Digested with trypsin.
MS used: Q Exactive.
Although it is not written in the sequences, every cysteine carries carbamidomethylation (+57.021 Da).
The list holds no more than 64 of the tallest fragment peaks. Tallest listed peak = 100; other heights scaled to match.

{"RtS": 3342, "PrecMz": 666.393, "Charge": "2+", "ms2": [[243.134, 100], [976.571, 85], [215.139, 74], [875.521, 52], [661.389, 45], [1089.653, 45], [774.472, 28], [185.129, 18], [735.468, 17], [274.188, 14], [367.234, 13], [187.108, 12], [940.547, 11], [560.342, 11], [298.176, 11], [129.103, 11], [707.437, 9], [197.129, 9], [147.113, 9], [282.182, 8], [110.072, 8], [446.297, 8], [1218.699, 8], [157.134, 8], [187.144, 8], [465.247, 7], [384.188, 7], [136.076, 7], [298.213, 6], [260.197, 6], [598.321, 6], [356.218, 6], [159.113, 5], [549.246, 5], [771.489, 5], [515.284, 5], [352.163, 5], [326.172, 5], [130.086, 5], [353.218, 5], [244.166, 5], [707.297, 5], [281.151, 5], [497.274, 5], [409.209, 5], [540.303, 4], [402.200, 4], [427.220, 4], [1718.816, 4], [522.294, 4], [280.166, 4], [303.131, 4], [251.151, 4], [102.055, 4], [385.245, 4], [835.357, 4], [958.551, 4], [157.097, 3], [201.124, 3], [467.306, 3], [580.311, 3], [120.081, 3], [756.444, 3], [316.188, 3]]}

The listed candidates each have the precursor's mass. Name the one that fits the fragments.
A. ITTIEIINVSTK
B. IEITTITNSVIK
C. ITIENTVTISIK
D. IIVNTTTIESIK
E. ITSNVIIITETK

B. Series b and y, matched ions: 6 for A, 12 for B, 5 for C, 3 for D and 4 for E.

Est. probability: 0.99
Peaks accounted for: 243.134 b2; 976.571 y9; 215.139 a2; 875.521 y8; 661.389 y6; 1089.653 y10; 774.472 y7; 187.108 int. SV; 560.342 y5; 298.176 int. ITT-H2O; 129.103 y1-H2O; 147.113 y1; 446.297 y4; 1218.699 y11; 260.197 y2; 356.218 b3; 159.113 int. SV-CO; 130.086 y1-NH3; 540.303 b5-H2O; 402.200 int. TNSV; 303.131 int. TNS; 102.055 immonium E; 958.551 y9-H2O; 316.188 int. ITT
Probable co-eluting peptide: DVHLIHVEPERDFTPDLVCDVR (4+), giving 274.188 y2; 352.163 b3; 465.247 b4; 549.246 y4; 1718.816 y14